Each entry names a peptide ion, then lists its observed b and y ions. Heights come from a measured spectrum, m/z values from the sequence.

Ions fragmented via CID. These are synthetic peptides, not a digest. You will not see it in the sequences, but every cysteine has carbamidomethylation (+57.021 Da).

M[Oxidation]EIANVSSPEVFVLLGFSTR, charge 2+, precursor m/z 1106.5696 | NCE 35
363.199=10.0% "y3"
390.169=20.1% "b3"
461.206=8.6% "b4"
510.267=12.1% "y4"
567.289=66.4% "y5"
575.249=11.7% "b5"
634.356=2.1% "y11^2+"
674.318=63.9% "b6"
680.373=47.7% "y6"
726.398=6.7% "y13^2+"
761.350=14.3% "b7"
793.457=60.3% "y7"
819.448=3.3% "y15^2+"
848.382=24.5% "b8"
876.470=6.0% "y16^2+"
892.525=25.0% "y8"
911.989=6.5% "y17^2+"
945.435=6.8% "b9"
968.531=10.6% "y18^2+"
1033.052=15.7% "y19^2+"
1039.594=52.4% "y9"
1074.477=9.1% "b10"
1138.662=14.8% "y10"
1173.546=14.3% "b11"
1267.704=15.2% "y11"
1320.614=12.3% "b12"
1364.757=95.5% "y12"
1419.682=13.2% "b13"
1451.789=39.9% "y13"
1532.766=5.7% "b14"
1538.821=100.0% "y14"
1637.890=10.3% "y15"
1645.851=6.9% "b15"
1702.872=3.6% "b16"
1751.933=10.7% "y16"
1822.970=5.8% "y17"
1936.054=0.6% "y18"
1936.973=3.0% "b18"

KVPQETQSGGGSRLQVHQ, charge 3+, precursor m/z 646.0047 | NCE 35
192.106=0.1% "y3^2+"
227.145=0.2% "b4^2+"
228.171=1.9% "b2"
256.135=0.1% "y4^2+"
284.135=1.6% "y2"
325.223=0.2% "b3"
342.190=0.1% "b6^2+"
383.204=0.7% "y3"
406.219=0.3% "b7^2+"
434.243=0.1% "y7^2+"
453.282=0.2% "b4"
478.246=0.2% "b9^2+"
491.265=1.1% "y9^2+"
511.262=0.5% "y4"
535.267=0.4% "b11^2+"
563.292=0.9% "y11^2+"
582.325=1.6% "b5"
627.321=1.4% "y12^2+"
656.834=0.4% "b13^2+"
677.845=2.4% "y13^2+"
683.372=0.2% "b6"
713.376=2.7% "b14^2+"
742.366=6.9% "y14^2+"
777.405=2.9% "b15^2+"
780.448=0.9% "y6"
806.395=3.1% "y15^2+"
811.431=1.0% "b7"
826.939=14.0% "b16^2+"
854.922=100.0% "y16^2+"
867.480=0.3% "y7"
895.469=7.1% "b17^2+"
898.463=0.4% "b8"
904.456=10.5% "y17^2+"
924.501=0.2% "y8"
955.484=0.1% "b9"
981.522=0.3% "y9"
1012.506=1.8% "b10"
1038.544=0.2% "y10"
1069.527=0.1% "b11"
1125.576=0.3% "y11"
1354.682=0.3% "y13"
1425.745=0.8% "b14"
1483.725=0.1% "y14"
1652.871=0.1% "b16"

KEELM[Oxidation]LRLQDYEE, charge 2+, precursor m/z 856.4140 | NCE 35
258.145=2.0% "b2"
277.103=1.4% "y2"
387.187=2.3% "b3"
440.166=7.0% "y3"
458.750=0.4% "b7^2+"
500.271=4.2% "b4"
515.292=1.3% "b8^2+"
533.264=1.1% "y8^2+"
555.193=3.0% "y4"
579.321=6.7% "b9^2+"
606.782=0.4% "y9^2+"
636.834=56.5% "b10^2+"
647.307=3.8% "b5"
663.324=2.0% "y10^2+"
683.252=4.0% "y5"
718.366=19.2% "b11^2+"
760.391=11.1% "b6"
782.887=100.0% "b12^2+"
792.367=12.3% "y12^2+"
796.336=6.8% "y6"
916.492=7.9% "b7"
952.437=17.7% "y7"
1029.576=10.5% "b8"
1065.521=15.1% "y8"
1157.635=14.9% "b9"
1212.557=9.2% "y9"
1272.662=23.1% "b10"
1325.641=7.8% "y10"
1435.725=2.9% "b11"
1454.683=10.8% "y11"
1564.768=0.4% "b12"
1583.726=9.3% "y12"

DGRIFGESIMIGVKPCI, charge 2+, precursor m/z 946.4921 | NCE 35
292.133=2.9% "y2"
329.157=2.1% "b3"
389.185=50.3% "y3"
442.241=3.6% "b4"
459.251=1.5% "y8^2+"
488.248=3.4% "b9^2+"
515.793=1.8% "y9^2+"
517.280=24.6% "y4"
553.769=2.1% "b10^2+"
559.309=1.5% "y10^2+"
589.309=4.4% "b5"
610.311=1.6% "b11^2+"
616.349=5.5% "y5"
638.821=3.2% "b12^2+"
646.331=4.0% "b6"
652.341=1.7% "y12^2+"
673.370=19.8% "y6"
688.356=4.0% "b13^2+"
725.875=4.1% "y13^2+"
752.403=1.7% "b14^2+"
775.373=22.4% "b7"
782.417=3.1% "y14^2+"
786.454=15.0% "y7"
800.929=15.9% "b15^2+"
860.468=3.7% "y15^2+"
862.405=11.6% "b8"
880.945=35.9% "b16^2+"
888.979=100.0% "y16^2+"
917.495=23.7% "y8"

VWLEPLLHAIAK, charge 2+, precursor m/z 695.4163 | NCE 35
218.150=1.3% "y2"
286.155=28.8% "b2"
331.234=1.5% "y3"
383.253=0.5% "y7^2+"
399.239=14.1% "b3"
402.271=2.6% "y4"
431.779=10.4% "y8^2+"
496.300=1.4% "y9^2+"
528.282=18.1% "b4"
530.303=1.4% "b9^2+"
539.330=7.1% "y5"
552.842=18.0% "y10^2+"
586.845=0.7% "b10^2+"
622.364=2.7% "b11^2+"
625.334=1.7% "b5"
645.882=26.4% "y11^2+"
652.414=8.6% "y6"
738.419=2.6% "b6"
765.498=2.3% "y7"
851.503=4.2% "b7"
862.551=100.0% "y8"
988.561=3.1% "b8"
991.594=34.9% "y9"
1059.599=3.3% "b9"
1104.678=48.9% "y10"
1172.683=7.7% "b10"
1243.720=5.3% "b11"
1290.757=0.8% "y11"

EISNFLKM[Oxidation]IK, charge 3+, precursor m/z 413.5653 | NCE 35
147.113=1.1% "y1"
204.120=0.2% "y3^2+"
243.134=1.9% "b2"
260.197=0.7% "y2"
268.167=2.7% "y4^2+"
324.709=2.9% "y5^2+"
330.166=0.8% "b3"
398.243=22.6% "y6^2+"
407.232=19.8% "y3"
416.732=0.4% "b7^2+"
444.209=0.4% "b4"
455.265=21.9% "y7^2+"
490.250=100.0% "b8^2+"
498.781=37.5% "y8^2+"
535.327=1.0% "y4"
546.792=2.0% "b9^2+"
555.323=1.4% "y9^2+"
591.277=9.8% "b5"
648.411=0.7% "y5"
704.361=0.1% "b6"
832.456=0.7% "b7"
979.492=0.2% "b8"

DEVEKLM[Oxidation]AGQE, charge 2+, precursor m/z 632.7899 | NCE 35
245.077=47.2% "b2"
276.119=9.9% "y2"
333.140=17.5% "y3"
344.145=28.5% "b3"
396.700=0.1% "y7^2+"
404.178=47.7% "y4"
461.221=0.4% "y8^2+"
466.723=2.6% "b8^2+"
473.188=37.8% "b4"
495.234=3.1% "b9^2+"
510.755=72.8% "y9^2+"
551.213=32.9% "y5"
559.263=90.3% "b10^2+"
575.276=3.6% "y10^2+"
601.283=27.5% "b5"
664.297=40.5% "y6"
714.367=29.8% "b6"
792.392=56.8% "y7"
861.402=100.0% "b7"
921.435=89.7% "y8"
932.439=57.7% "b8"
989.461=35.4% "b9"
1020.503=37.2% "y9"
1117.519=17.9% "b10"
1149.546=0.1% "y10"

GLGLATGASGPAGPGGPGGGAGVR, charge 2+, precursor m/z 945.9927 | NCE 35
274.187=0.7% "y2"
331.209=4.7% "y3"
341.218=1.9% "b4"
402.246=2.9% "y4"
412.255=2.6% "b5"
459.267=4.0% "y5"
505.262=0.6% "y13^2+"
513.303=3.5% "b6"
516.289=6.2% "y6"
553.789=2.5% "y14^2+"
570.325=3.3% "b7"
573.310=2.6% "y7"
582.299=4.1% "y15^2+"
625.815=2.7% "y16^2+"
641.362=5.2% "b8"
661.334=2.1% "y17^2+"
670.363=28.9% "y8"
689.845=3.3% "y18^2+"
727.385=20.9% "y9"
728.394=13.8% "b9"
740.369=17.1% "y19^2+"
775.887=12.6% "y20^2+"
784.406=7.8% "y10"
785.415=13.4% "b10"
832.429=5.2% "y21^2+"
860.940=20.9% "y22^2+"
881.459=69.9% "y11"
882.468=15.1% "b11"
917.482=14.7% "y23^2+"
938.480=61.9% "y12"
953.505=2.6% "b12"
1009.517=4.2% "y13"
1010.527=20.5% "b13"
1106.570=80.4% "y14"
1107.579=14.6% "b14"
1163.592=100.0% "y15"
1164.601=19.6% "b15"
1221.622=12.6% "b16"
1250.624=95.4% "y16"
1318.675=0.7% "b17"
1321.661=22.2% "y17"
1375.696=5.6% "b18"
1378.682=41.1% "y18"
1432.718=4.9% "b19"
1479.730=28.1% "y19"
1489.739=3.2% "b20"
1550.767=11.1% "y20"
1560.776=9.5% "b21"
1617.798=1.9% "b22"
1716.866=9.8% "b23"

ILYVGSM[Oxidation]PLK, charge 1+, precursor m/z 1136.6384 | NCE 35
357.250=84.7% "y3"
390.239=15.3% "b3"
489.307=23.0% "b4"
504.285=40.2% "y4"
546.329=29.3% "b5"
591.317=37.4% "y5"
633.361=17.1% "b6"
648.339=97.4% "y6"
747.407=96.3% "y7"
780.396=98.3% "b7"
877.449=14.2% "b8"
910.470=100.0% "y8"
990.533=36.1% "b9"
1023.554=10.9% "y9"

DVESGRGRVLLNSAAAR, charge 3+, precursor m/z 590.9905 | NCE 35
175.119=13.2% "y1"
215.103=16.3% "b2"
238.135=0.7% "y5^2+"
246.156=4.3% "y2"
295.156=2.3% "y6^2+"
317.193=6.6% "y3"
344.145=10.1% "b3"
351.164=3.6% "b7^2+"
388.230=22.1% "y4"
408.240=5.0% "y8^2+"
429.215=32.6% "b8^2+"
431.177=5.8% "b4"
457.775=9.1% "y9^2+"
475.262=47.5% "y5"
478.749=4.8% "b9^2+"
488.199=11.3% "b5"
535.291=19.5% "b10^2+"
564.336=33.8% "y11^2+"
642.386=5.7% "y12^2+"
644.300=12.4% "b6"
648.855=32.2% "b12^2+"
670.897=13.6% "y13^2+"
692.371=18.2% "b13^2+"
701.321=6.7% "b7"
702.389=39.8% "y7"
714.413=22.4% "y14^2+"
727.889=48.1% "b14^2+"
763.408=94.9% "b15^2+"
778.934=42.2% "y15^2+"
798.926=100.0% "b16^2+"
815.473=17.6% "y8"
828.469=8.3% "y16^2+"
857.422=1.3% "b8"
914.542=33.3% "y9"
956.491=1.6% "b9"
1070.643=0.3% "y10"
1127.664=0.2% "y11"
1296.702=0.2% "b12"
1340.787=0.1% "y13"
1383.734=0.4% "b13"